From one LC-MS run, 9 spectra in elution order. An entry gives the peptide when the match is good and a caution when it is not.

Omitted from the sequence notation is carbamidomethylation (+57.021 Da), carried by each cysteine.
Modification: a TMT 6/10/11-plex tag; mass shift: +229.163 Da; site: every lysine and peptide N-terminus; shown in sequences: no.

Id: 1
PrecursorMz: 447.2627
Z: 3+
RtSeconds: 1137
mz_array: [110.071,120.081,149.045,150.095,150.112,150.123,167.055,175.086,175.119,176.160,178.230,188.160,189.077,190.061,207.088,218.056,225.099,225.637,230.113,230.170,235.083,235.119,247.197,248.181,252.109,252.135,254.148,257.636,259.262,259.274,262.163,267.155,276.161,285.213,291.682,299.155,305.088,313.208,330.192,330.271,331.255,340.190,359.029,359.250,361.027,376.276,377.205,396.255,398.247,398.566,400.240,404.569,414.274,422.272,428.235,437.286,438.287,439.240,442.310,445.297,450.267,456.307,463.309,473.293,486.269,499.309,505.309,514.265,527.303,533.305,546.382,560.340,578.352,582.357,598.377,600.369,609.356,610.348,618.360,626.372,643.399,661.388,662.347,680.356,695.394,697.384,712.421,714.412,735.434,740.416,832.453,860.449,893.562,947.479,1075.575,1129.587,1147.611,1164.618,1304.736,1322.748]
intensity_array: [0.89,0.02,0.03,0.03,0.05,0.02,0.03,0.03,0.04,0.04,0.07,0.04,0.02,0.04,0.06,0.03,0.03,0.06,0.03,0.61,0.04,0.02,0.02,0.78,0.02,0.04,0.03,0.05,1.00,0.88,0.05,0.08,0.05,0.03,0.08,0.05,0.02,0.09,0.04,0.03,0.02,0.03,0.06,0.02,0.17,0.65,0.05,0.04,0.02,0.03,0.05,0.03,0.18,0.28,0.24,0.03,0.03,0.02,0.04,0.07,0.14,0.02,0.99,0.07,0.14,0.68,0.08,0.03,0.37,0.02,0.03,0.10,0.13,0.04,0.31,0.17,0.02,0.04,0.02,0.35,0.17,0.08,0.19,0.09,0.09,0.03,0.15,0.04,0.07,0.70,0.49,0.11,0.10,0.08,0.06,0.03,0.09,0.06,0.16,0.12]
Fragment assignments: 376.276 is y1 +K, 463.309 is y2 +S, 600.369 is y3 +H, 714.412 is y4 +N, 428.235 is b2 +Q[Ammonia-loss]S, 527.303 is b3 +V, 626.372 is b4 +V, 740.416 is b5 +N, 439.240 is b6(2+) +H, 359.250 is y1-17, 445.297 is y2-18, 582.357 is y3-18, 291.682 is y3-18(2+), 697.384 is y4-17, 860.449 is b6-17, 947.479 is b7-17, 313.208 is a1, 400.240 is a2, 499.309 is a3, 598.377 is a4, 712.421 is a5, 110.071 is immonium H, 230.170 is whole tag
Rank 1: Q[Ammonia-loss]SVVNHSK
How sure: 75%
Neutral mass: 1338.766 Da

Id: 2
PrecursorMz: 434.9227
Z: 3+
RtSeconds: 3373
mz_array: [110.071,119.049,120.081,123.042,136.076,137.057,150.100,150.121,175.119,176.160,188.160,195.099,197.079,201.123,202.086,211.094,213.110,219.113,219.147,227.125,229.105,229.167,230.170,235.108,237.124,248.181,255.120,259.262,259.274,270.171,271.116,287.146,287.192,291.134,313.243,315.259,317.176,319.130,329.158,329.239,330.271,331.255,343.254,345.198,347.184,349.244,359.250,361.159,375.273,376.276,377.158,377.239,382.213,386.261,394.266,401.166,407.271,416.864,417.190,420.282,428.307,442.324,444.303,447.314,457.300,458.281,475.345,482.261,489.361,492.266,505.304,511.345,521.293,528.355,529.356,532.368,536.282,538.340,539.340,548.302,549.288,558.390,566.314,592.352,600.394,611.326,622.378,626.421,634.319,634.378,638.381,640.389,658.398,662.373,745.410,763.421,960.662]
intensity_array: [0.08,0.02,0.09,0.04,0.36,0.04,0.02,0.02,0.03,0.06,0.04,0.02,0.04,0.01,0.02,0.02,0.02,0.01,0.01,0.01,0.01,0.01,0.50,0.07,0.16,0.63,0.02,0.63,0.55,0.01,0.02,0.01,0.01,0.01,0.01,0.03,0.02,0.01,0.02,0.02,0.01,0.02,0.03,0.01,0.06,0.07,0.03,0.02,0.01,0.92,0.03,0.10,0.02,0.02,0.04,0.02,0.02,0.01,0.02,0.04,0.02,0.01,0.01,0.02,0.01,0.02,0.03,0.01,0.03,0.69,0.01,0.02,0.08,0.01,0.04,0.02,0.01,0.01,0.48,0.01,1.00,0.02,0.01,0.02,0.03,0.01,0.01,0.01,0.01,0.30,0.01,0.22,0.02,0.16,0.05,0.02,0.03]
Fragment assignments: 376.276 is y1 +K, 539.340 is y2 +Y, 270.171 is y2(2+), 640.389 is y3 +T, 377.239 is b1 +F, 492.266 is b2 +D, 549.288 is b3 +G, 662.373 is b4 +I, 763.421 is b5 +T, 359.250 is y1-17, 622.378 is y3-18, 745.410 is b5-18, 349.244 is a1, 521.293 is a3, 634.378 is a4, 120.081 is immonium F, 136.076 is immonium Y, 230.170 is whole tag
Rank 1: FDGITYK picked at isotope +1
How sure: 99%
Modified residues: only the fixed ones
From protein: Adenylosuccinate synthetase (purA, P29726)
Taxon: Bacillus subtilis
Neutral mass: 1301.746 Da (M+1 peak)

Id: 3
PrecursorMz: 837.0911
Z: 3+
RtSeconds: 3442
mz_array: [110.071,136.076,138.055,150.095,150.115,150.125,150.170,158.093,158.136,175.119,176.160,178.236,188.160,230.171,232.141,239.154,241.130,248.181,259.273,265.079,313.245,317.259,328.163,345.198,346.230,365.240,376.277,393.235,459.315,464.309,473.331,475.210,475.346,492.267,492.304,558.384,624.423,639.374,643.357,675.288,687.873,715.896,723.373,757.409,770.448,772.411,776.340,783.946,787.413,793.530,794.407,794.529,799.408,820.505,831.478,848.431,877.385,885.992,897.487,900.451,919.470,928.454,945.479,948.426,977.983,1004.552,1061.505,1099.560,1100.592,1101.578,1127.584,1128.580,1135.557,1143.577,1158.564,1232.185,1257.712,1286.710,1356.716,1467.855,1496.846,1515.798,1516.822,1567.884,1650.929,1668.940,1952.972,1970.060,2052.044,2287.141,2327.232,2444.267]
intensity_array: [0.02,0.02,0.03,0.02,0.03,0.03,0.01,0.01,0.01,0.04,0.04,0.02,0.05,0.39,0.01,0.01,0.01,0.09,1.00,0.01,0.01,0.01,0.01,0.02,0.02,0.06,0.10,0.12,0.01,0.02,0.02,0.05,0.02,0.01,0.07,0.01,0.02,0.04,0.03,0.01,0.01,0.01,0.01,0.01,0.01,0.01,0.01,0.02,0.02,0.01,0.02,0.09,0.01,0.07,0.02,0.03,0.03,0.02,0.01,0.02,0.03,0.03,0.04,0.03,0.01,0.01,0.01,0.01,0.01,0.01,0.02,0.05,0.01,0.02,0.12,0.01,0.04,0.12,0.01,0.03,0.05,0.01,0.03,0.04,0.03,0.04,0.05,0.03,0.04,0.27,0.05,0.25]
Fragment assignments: 175.119 is y1 +R, 393.235 is b1 +Y, 492.304 is b2 +V, 639.374 is b3 +F, 799.408 is b4 +C, 928.454 is b5 +E, 643.357 is b6(2+) +K, 783.946 is b9(2+) +PLA, 158.093 is y1-17, 475.210 is y4-64, 675.288 is y6-64, 776.340 is y7-64, 877.385 is y8-64, 948.426 is y9-64, 1061.505 is y10-64, 1158.564 is b16-17(2+), 365.240 is a1, 464.309 is a2, 900.451 is a5, 136.076 is immonium Y, 230.171 is whole tag
Rank 1: YVFCEKPLATTAEGCM[Oxidation]R picked at isotope +2
How sure: 75%
Neutral mass: 2508.251 Da (M+2 peak)

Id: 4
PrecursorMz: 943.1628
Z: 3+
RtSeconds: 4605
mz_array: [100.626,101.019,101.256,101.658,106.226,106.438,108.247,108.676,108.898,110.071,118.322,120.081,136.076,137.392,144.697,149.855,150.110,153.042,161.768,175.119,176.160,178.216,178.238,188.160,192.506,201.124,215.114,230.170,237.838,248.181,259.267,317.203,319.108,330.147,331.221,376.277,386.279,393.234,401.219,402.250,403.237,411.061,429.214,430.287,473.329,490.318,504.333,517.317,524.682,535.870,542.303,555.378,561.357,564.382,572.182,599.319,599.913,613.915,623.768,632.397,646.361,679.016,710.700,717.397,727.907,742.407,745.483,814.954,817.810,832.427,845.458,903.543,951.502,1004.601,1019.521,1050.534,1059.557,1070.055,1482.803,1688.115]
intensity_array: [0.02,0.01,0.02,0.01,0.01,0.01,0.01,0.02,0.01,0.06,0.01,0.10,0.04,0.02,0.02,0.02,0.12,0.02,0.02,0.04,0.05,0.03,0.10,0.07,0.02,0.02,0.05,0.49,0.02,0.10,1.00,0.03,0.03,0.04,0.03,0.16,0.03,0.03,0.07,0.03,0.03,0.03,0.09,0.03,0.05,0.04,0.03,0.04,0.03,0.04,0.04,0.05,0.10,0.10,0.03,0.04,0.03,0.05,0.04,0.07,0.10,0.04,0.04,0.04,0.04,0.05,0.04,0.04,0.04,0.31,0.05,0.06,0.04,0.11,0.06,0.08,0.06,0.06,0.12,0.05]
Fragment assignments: 376.277 is y1 +K, 490.318 is y2 +N, 561.357 is y3 +A, 632.397 is y4 +A, 745.483 is y5 +L, 903.543 is y7 +GT, 1004.601 is y8 +T, 317.203 is b1 +S, 517.317 is b3 +TV, 646.361 is b4 +E, 717.397 is b5 +A, 832.427 is b6 +D, 1050.534 is b8 +FA, 319.108 is internal GGM[Oxidation]G, 120.081 is immonium F, 230.170 is whole tag
Rank 1: STVEADFANNLGGM[Oxidation]GITGTLAANK picked at isotope +1
How sure: 95%
Modified residues: oxidation on M14
From protein: 3D-(3,5/4)-trihydroxycyclohexane-1,2-dione hydrolase (iolD, P42415)
Taxon: Bacillus subtilis
Neutral mass: 2826.467 Da (M+1 peak)

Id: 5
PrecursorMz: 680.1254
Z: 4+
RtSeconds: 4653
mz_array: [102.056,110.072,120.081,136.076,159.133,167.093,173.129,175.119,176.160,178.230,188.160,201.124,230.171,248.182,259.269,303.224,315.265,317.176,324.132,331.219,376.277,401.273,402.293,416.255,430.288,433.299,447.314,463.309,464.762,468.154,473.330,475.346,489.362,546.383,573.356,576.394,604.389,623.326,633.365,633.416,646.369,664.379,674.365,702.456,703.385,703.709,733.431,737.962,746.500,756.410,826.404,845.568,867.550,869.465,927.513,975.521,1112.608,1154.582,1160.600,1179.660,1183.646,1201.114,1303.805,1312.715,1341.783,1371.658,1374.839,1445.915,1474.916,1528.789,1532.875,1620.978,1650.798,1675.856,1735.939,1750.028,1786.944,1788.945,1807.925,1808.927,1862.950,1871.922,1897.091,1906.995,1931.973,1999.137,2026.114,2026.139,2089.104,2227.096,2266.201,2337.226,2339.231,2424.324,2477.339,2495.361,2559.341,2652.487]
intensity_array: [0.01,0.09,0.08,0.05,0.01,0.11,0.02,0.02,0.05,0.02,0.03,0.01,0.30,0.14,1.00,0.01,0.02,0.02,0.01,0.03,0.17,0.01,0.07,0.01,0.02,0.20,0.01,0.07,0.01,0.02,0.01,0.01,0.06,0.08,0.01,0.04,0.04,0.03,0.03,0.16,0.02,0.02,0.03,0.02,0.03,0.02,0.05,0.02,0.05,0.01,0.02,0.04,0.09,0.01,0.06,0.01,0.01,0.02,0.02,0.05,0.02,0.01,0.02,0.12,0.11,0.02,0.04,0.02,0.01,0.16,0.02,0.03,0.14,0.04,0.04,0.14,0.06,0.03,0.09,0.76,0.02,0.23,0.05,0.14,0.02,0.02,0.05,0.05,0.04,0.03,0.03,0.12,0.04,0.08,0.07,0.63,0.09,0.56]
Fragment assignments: 376.277 is y1 +K, 433.299 is y2 +G, 546.383 is y3 +I, 633.416 is y4 +S, 746.500 is y5 +I, 845.568 is y6 +V, 1312.715 is y10, 633.365 is y13(3+) +LKD, 331.219 is b1 +T, 430.288 is b2 +V, 756.410 is b5-64, 1341.783 is b8-64, 1808.927 is b12-64, 303.224 is a1, 402.293 is a2, 102.056 is immonium E, 230.171 is whole tag
Rank 1: TVM[Oxidation]NELKDCGLDVISIGK plus a sodium ion in place of a proton (+21.982 Da), site not determined
How sure: 40%
Neutral mass: 2716.472 Da

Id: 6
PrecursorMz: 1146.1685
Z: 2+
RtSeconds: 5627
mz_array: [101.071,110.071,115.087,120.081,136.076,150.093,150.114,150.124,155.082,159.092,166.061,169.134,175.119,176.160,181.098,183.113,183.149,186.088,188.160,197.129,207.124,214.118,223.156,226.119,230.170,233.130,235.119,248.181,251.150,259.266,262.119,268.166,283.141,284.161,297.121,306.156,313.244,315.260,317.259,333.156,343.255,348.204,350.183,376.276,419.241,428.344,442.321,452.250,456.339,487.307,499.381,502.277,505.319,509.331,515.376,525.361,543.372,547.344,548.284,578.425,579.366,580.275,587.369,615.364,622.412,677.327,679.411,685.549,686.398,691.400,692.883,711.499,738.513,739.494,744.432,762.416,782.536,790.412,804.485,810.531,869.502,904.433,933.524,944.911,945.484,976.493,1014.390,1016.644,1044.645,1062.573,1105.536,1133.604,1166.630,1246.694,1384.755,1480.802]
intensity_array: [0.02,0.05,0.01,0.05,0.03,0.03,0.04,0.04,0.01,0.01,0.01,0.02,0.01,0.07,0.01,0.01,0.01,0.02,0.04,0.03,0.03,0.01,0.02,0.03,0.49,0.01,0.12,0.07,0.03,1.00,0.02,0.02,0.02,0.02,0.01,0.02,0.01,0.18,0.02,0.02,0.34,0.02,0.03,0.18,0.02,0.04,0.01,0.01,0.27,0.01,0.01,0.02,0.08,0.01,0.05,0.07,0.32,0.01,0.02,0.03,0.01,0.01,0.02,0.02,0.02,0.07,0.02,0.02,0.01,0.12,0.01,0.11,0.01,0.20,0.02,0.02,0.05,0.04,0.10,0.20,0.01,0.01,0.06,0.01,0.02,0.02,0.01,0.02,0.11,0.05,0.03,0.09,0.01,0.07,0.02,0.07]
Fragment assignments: 376.276 is y1 +K, 505.319 is y2 +E, 691.400 is y3 +W, 804.485 is y4 +L, 933.524 is y5 +E, 1062.573 is y6 +E, 1133.604 is y7 +A, 1246.694 is y8 +L, 1480.802 is y10 +PH, 343.255 is b1 +L, 456.339 is b2 +L, 543.372 is b3 +S, 739.494 is b5 +PV, 810.531 is b6 +A, 1044.645 is b8 +PH, 579.366 is b9(2+) +L, 679.411 is b11(2+) +AE, 487.307 is y2-18, 525.361 is b3-18, 622.412 is b4-18, 315.260 is a1, 428.344 is a2, 515.376 is a3, 711.499 is a5, 782.536 is a6, 1016.644 is a8, 169.134 is internal PV-28, 197.129 is internal PV, 207.124 is internal PH-28, 223.156 is internal HL-28, 235.119 is internal PH, 251.150 is internal HL, 268.166 is internal PVA, 284.161 is internal SPV, 306.156 is internal APH, 348.204 is internal PHL, 419.241 is internal APHL, 502.277 is internal PVAPH, 548.284 is internal PHLAE, 615.364 is internal PVAPHL, 677.327 is internal PHLAEE, 110.071 is immonium H, 159.092 is immonium W, 230.170 is whole tag
Rank 1: LLSPVAPHLAEELWEK picked at isotope +1
How sure: 99%
Modified residues: only the fixed ones
From protein: Leucine--tRNA ligase (leuS, P36430)
Taxon: Bacillus subtilis
Neutral mass: 2290.322 Da (M+1 peak)

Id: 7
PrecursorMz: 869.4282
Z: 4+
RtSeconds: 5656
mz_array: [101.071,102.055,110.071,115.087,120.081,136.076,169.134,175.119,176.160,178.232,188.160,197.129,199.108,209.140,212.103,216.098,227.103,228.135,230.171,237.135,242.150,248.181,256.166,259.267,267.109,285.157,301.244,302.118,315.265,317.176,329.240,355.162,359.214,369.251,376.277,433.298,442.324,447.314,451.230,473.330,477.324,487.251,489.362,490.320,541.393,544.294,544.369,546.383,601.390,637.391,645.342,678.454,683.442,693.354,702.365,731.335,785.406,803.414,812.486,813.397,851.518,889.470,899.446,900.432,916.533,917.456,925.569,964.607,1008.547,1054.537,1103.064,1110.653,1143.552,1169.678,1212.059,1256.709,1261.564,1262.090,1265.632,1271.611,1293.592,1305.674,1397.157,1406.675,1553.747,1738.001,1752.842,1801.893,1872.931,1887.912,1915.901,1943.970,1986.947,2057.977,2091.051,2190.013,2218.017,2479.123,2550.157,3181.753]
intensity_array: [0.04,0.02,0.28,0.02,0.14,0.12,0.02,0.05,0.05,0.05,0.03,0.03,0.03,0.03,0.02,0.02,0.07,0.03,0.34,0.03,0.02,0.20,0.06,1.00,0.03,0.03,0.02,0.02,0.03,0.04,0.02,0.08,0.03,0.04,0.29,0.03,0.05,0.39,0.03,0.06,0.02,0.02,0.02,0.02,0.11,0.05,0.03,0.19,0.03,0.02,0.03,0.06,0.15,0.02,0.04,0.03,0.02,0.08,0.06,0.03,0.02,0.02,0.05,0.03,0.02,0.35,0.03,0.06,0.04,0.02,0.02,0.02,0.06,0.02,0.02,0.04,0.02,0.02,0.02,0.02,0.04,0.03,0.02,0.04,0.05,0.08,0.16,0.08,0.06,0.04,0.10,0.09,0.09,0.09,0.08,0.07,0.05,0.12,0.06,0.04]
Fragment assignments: no assignments
Rank 1: unidentified
Neutral mass: 3473.684 Da

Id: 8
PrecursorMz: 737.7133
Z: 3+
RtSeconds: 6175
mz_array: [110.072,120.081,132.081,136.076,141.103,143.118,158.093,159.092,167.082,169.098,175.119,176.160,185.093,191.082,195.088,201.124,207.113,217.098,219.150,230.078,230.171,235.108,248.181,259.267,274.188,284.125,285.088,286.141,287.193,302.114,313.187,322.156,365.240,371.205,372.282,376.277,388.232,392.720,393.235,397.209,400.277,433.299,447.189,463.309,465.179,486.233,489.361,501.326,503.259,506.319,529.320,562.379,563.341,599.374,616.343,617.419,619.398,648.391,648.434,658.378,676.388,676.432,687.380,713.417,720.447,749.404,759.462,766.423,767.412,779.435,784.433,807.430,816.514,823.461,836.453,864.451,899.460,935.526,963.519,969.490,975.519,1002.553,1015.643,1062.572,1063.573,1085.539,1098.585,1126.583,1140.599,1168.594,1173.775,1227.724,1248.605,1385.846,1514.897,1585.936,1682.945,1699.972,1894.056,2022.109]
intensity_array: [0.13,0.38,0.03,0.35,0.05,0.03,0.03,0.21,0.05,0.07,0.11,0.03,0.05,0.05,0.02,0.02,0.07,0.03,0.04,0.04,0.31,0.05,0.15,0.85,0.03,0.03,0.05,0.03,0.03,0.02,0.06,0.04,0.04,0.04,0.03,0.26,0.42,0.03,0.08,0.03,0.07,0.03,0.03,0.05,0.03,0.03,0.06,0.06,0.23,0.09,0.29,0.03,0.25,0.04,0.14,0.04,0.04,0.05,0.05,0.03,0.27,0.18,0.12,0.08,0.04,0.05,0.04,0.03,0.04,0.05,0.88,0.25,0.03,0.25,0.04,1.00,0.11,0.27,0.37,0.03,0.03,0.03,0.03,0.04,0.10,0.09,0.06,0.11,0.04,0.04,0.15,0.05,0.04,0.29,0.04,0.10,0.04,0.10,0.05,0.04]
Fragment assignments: 175.119 is y1 +R, 274.188 is y2 +V, 388.232 is y3 +N, 503.259 is y4 +N[Deamidated], 616.343 is y5 +L, 687.380 is y6 +A, 784.433 is y7 +P, 392.720 is y7(2+), 899.460 is y8 +D, 1085.539 is y9 +W, 1248.605 is y10 +Y, 287.193 is b1 +G, 400.277 is b2 +L, 529.320 is b3 +E, 676.388 is b4 +F, 807.430 is b5 +M, 864.451 is b6 +G, 963.519 is b7 +V, 1126.583 is b8 +Y, 158.093 is y1-17, 371.205 is y3-17, 486.233 is y4-17, 767.412 is y7-17, 658.378 is b4-18, 372.282 is a2, 501.326 is a3, 648.391 is a4, 779.435 is a5, 836.453 is a6, 935.526 is a7, 1098.585 is a8, 141.103 is internal PA-28, 169.098 is internal PA, 230.078 is internal N[Deamidated]N, 284.125 is internal DPA, 302.114 is internal WD, 397.209 is internal DPAL, 465.179 is internal YWD, 120.081 is immonium F, 136.076 is immonium Y, 159.092 is immonium W, 230.171 is whole tag
Rank 1: GLEFMGVYWDPALN[Deamidated]NVR
How sure: 99%
Modified residues: deamidation on N14
From protein: Acetate kinase (ackA, P37877)
Taxon: Bacillus subtilis
Neutral mass: 2210.118 Da

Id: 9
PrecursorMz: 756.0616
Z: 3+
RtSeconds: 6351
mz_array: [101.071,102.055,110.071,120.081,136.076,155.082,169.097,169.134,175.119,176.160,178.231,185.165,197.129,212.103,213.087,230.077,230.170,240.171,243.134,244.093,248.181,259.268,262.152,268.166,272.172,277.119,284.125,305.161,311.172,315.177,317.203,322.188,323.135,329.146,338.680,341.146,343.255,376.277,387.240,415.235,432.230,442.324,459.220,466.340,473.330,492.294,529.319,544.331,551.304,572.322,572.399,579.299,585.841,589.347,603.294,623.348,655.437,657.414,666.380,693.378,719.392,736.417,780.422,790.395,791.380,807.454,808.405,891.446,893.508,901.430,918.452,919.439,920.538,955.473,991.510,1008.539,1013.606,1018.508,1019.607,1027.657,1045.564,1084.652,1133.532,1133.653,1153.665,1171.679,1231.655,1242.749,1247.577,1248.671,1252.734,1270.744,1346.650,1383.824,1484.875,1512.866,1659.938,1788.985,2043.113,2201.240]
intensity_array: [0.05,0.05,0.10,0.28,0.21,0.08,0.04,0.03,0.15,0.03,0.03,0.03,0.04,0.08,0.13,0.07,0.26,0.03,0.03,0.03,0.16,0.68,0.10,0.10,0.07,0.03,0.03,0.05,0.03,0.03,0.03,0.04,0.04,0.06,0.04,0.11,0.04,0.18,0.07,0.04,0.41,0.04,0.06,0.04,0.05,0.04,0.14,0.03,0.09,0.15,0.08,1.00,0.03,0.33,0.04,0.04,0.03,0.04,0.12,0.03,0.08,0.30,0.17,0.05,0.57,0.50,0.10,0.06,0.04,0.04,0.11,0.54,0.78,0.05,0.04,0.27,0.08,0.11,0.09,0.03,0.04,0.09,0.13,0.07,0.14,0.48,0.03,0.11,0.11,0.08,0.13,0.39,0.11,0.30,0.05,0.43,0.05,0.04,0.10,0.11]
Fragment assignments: 175.119 is y1 +R, 322.188 is y2 +F, 492.294 is y4 +GI, 589.347 is y5 +P, 736.417 is y6 +F, 807.454 is y7 +A, 920.538 is y8 +L, 1019.607 is y9 +V, 1133.653 is y10 +N, 1248.671 is y11 +N[Deamidated], 317.203 is b1 +S, 432.230 is b2 +D, 579.299 is b3 +F, 791.380 is b5 +PN[Deamidated], 919.439 is b6 +Q, 1018.508 is b7 +V, 1133.532 is b8 +N[Deamidated], 1247.577 is b9 +N, 1346.650 is b10 +V, 305.161 is y2-17, 572.322 is y5-17, 719.392 is y6-17, 1231.655 is y11-17, 901.430 is b6-18, 551.304 is a3, 891.446 is a6, 155.082 is internal PG, 213.087 is internal PN[Deamidated], 230.077 is internal N[Deamidated]N, 244.093 is internal N[Deamidated]Q, 268.166 is internal PGI, 329.146 is internal VN[Deamidated]N, 341.146 is internal PN[Deamidated]Q, 415.235 is internal FPGI, 101.071 is immonium Q, 120.081 is immonium F, 230.170 is whole tag
Rank 1: SDFPN[Deamidated]QVN[Deamidated]NVLAFPGIFR
How sure: 90%
Other candidates: SDFPNQ[Deamidated]VN[Deamidated]NVLAFPGIFR, probability 5%
The fragments leave the site open.
Modified residues: deamidation on N5 and deamidation on N8
From protein: Bifunctional malic/malolactic enzyme (ytsJ, O34962)
Taxon: Bacillus subtilis
Neutral mass: 2265.163 Da

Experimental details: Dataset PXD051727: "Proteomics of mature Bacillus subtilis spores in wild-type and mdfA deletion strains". The sample material stems from Bacillus subtilis PY79. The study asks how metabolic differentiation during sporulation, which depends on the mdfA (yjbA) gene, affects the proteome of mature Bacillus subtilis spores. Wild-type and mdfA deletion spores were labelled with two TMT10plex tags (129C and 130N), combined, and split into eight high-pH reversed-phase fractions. The sample: strain: PY79; material: mature spores; extract: high pH reversed-phase peptide fraction; fraction: 5. Protein cleavage by trypsin. Spectra were acquired on Orbitrap Fusion.